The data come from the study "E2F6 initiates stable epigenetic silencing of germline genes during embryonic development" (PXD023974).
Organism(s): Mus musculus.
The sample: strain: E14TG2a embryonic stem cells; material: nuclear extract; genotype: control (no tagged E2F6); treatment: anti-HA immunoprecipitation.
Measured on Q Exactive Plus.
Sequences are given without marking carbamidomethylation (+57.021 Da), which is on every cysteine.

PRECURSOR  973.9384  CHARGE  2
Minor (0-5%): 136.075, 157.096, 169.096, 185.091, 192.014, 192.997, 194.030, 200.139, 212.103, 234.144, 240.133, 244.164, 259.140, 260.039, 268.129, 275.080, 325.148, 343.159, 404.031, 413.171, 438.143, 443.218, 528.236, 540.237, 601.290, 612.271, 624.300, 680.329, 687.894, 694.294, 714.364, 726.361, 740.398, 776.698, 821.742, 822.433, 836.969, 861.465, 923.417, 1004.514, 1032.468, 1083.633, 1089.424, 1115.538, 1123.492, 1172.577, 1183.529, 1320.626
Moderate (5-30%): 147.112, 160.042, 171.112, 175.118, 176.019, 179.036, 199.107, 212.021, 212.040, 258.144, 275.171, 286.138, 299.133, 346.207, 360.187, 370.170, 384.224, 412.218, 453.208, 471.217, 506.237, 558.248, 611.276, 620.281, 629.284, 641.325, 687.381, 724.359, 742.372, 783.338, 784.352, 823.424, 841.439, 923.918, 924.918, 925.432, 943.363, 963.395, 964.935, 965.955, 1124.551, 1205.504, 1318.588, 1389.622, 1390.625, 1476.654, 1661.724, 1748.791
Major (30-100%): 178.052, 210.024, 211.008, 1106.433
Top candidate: TPSGQSALVYCYNCAQK (secure)
Mods: only the fixed ones; Formula: C82H127N23O28S2; Calculated monoisotopic mass: 1945.8662 Da; Precursor error: -2.0 ppm; Intensity explained: 48%; Bond coverage: 16 of 16; Source protein: Zinc finger CCHC domain-containing protein 7 (Zcchc7, B1AX39); Protein's organism: Mus musculus; Neutral mass: 1945.862 Da; Stretches of unproven order: none
Peaks accounted for: 136.075 is imm. Y; 147.112 is y1+; 157.096 is int. PS-CO; 171.112 is a2+; 185.091 is int. PS; 199.107 is b2+; 258.144 is a3+; 268.129 is b3-H2O+; 275.080 is int. NC; 275.171 is y2+; 286.138 is b3+; 325.148 is b4-H2O+; 343.159 is b4+; 346.207 is y3+; 370.170 is int. PSGQ; 438.143 is int. CYN; 443.218 is a5+; 453.208 is b5-H2O+; 471.217 is b5+; 506.237 is y4+; 528.236 is int. PSGQSA; 540.237 is b6-H2O+; 558.248 is b6+; 601.290 is a7+; 611.276 is b7-H2O+; 612.271 is b7-H2O+ 13C; 620.281 is y5+; 629.284 is b7+; 724.359 is b8-H2O+; 742.372 is b8+; 783.338 is y6+; 784.352 is y6+ 13C; 823.424 is b9-H2O+; 841.439 is b9+; 923.417 is y16++; 923.918 is y16++ 13C; 943.363 is y7+; 964.935 is precursor-H2O++; 1106.433 is y8+; 1205.504 is y9+; 1318.588 is y10+; 1389.622 is y11+; 1390.625 is y11+ 13C; 1476.654 is y12+; 1661.724 is y14+